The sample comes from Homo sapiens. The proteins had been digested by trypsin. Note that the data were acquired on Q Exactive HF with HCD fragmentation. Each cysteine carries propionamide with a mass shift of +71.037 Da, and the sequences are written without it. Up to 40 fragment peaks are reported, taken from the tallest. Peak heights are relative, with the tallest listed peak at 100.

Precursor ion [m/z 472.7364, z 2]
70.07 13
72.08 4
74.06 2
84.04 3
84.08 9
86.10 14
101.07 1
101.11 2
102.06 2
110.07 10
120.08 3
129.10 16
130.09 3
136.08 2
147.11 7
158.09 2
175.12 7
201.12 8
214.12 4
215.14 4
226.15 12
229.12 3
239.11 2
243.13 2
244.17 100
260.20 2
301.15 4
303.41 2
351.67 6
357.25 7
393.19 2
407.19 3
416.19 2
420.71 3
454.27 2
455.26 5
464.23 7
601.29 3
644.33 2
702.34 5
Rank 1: LETHASMR [firm]
Elemental formula: C38H65N13O13S; Calculated mass: 943.4546 Da; Precursor mass error: +3.9 ppm; Cleavages seen: 6 of 7; Protein's organism: Homo sapiens; Measured neutral mass: 943.458 Da
Identified fragments: y(1) = 175.12, y(3) = 393.19, y(4) = 464.23, y(5) = 601.29, y(5)²⁺ = 301.15, y(6) = 702.34, y(6)²⁺ = 351.67, y(7)²⁺ = 416.19, b(2) = 243.13, y(1)-NH3 = 158.09, y(7)-H2O²⁺ = 407.19, a(2) = 215.14, immonium T = 74.06, immonium E-H2O = 84.04, immonium L/I = 86.10, immonium E = 102.06, immonium H = 110.07